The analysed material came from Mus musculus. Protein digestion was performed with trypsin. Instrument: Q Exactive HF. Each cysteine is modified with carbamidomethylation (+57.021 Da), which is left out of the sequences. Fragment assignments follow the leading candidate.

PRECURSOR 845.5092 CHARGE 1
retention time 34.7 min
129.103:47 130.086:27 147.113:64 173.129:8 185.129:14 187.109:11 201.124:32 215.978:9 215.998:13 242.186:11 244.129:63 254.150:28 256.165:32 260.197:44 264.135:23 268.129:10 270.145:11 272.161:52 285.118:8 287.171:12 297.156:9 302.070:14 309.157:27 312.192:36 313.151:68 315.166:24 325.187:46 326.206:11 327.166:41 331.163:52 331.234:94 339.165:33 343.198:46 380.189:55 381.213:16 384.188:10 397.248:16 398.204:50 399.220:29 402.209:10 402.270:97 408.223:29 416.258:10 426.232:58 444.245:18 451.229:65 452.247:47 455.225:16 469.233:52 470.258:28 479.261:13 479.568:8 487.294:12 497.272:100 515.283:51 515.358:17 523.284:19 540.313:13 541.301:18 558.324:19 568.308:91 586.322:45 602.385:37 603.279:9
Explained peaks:
* 129.103 = y1-18
* 147.113 = y1
* 173.129 = internal SL-28
* 185.129 = internal LA
* 187.109 = internal VS
* 201.124 = internal SL
* 242.186 = y2-18
* 244.129 = b3
* 254.150 = internal SLA-18
* 256.165 = internal LAA
* 260.197 = y2
* 272.161 = internal SLA
* 313.151 = b4-18
* 331.163 = b4
* 331.234 = y3
* 343.198 = internal SLAA
* 402.270 = y4
* 426.232 = b5-18
* 444.245 = b5
* 497.272 = b6-18
* 515.283 = b6
* 515.358 = y5
* 558.324 = a7
* 568.308 = b7-18
* 586.322 = b7
* 602.385 = y6
First choice: SGVSLAALK [high]
Chemical formula: C37H68N10O12
Precursor mass error: +0.1 ppm
Matched intensity: 58%
Residues the ladder does not order: S1-V3